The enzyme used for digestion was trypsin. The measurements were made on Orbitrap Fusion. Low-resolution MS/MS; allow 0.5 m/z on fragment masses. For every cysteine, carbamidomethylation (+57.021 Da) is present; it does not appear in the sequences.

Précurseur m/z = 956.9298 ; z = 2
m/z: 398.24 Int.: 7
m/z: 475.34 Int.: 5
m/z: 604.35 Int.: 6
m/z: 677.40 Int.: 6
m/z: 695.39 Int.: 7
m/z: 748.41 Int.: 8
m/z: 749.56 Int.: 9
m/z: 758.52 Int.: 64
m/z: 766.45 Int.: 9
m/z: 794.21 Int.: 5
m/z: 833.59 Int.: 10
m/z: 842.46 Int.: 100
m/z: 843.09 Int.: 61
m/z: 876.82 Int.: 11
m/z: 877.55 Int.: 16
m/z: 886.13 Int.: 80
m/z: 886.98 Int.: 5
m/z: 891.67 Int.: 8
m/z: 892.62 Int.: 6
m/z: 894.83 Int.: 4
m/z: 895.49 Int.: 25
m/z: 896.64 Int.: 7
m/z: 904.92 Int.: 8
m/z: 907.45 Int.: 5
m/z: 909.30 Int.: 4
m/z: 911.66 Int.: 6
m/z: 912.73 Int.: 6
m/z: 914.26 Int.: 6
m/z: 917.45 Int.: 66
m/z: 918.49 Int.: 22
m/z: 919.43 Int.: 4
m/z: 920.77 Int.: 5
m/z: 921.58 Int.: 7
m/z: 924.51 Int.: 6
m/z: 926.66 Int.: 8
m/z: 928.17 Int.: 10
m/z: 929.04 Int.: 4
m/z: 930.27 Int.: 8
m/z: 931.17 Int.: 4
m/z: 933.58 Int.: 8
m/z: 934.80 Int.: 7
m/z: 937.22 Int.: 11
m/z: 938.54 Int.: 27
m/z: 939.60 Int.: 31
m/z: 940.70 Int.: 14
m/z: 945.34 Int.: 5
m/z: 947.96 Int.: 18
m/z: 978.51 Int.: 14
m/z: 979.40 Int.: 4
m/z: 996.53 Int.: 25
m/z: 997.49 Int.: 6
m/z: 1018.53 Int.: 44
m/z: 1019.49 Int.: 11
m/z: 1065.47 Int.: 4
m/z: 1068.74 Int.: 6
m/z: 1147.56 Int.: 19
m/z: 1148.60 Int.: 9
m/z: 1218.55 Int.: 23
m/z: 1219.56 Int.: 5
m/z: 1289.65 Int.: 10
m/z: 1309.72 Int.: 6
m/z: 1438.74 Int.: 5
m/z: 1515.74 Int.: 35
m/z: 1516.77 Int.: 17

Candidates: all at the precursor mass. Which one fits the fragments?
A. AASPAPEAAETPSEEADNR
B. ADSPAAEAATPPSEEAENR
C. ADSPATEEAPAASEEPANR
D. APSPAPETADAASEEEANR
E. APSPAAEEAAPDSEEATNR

The answer is A, AASPAPEAAETPSEEADNR. Matches among the b and y ions: 20 for A, 2 for B, 1 for C, 3 for D and 4 for E.

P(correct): 99%
Peaks accounted for: [(398.24, "b5"), (475.34, "y4"), (604.35, "y5"), (677.40, "b8-H2O"), (695.39, "b8"), (748.41, "b9-H2O"), (749.56, "y14-H2O++"), (758.52, "y14++"), (766.45, "b9"), (833.59, "y16-H2O++"), (842.46, "y16++"), (886.13, "y17++"), (895.49, "b10"), (896.64, "b10 13C"), (917.45, "y8"), (918.49, "y8 13C"), (921.58, "y18++"), (947.96, "p-H2O++"), (978.51, "b11-H2O"), (979.40, "b11-H2O 13C"), (996.53, "b11"), (997.49, "b11 13C"), (1018.53, "y9"), (1019.49, "y9 13C"), (1147.56, "y10"), (1148.60, "y10 13C"), (1218.55, "y11"), (1219.56, "y11 13C"), (1289.65, "y12"), (1309.72, "b14"), (1438.74, "b15"), (1515.74, "y14"), (1516.77, "y14 13C")]